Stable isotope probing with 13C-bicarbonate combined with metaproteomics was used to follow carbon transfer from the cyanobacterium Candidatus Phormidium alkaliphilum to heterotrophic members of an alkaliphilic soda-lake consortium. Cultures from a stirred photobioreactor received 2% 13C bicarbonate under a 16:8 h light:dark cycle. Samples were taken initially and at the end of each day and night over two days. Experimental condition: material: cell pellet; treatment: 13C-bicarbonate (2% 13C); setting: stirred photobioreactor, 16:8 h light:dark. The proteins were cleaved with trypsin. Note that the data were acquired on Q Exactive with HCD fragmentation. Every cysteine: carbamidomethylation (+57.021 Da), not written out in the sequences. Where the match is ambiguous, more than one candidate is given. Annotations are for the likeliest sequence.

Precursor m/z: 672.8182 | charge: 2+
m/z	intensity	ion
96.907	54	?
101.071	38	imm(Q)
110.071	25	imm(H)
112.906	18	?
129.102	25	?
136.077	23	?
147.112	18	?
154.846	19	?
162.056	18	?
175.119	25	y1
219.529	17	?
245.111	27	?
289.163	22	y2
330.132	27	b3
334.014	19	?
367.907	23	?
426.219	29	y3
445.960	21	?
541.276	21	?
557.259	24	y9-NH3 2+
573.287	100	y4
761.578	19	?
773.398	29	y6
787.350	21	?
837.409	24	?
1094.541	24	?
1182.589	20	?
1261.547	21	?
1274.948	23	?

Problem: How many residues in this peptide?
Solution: It has 11 residues.

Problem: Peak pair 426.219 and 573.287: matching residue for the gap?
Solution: Subtraction gives 147.068, which matches the residue mass of phenylalanine (F) (147.068).

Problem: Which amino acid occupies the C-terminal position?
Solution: That is arginine (R).

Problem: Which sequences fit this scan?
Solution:
- VDDNQTVFHNR: 0.99